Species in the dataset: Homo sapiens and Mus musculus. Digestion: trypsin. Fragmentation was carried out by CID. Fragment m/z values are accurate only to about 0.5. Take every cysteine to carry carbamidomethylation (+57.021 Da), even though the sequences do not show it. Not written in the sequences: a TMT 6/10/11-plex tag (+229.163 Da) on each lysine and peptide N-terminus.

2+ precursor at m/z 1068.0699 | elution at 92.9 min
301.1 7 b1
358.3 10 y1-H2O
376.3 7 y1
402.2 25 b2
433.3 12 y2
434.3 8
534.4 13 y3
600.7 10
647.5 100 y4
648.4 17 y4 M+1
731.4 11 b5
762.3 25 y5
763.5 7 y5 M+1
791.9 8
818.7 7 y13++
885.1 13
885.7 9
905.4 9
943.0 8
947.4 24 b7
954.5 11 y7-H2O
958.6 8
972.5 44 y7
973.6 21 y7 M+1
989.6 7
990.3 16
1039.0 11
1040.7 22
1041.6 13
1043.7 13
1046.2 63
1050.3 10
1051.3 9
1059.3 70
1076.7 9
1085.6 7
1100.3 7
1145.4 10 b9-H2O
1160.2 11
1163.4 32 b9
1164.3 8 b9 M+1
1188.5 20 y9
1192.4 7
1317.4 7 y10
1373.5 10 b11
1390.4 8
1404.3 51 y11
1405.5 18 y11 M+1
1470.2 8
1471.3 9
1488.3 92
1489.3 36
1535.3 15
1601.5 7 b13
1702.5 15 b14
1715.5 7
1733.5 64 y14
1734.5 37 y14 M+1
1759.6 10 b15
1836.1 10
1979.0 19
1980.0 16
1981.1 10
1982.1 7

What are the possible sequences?
ATPTMSEESPLDLTGK
Conf.: 99%

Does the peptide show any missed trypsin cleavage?
It has none.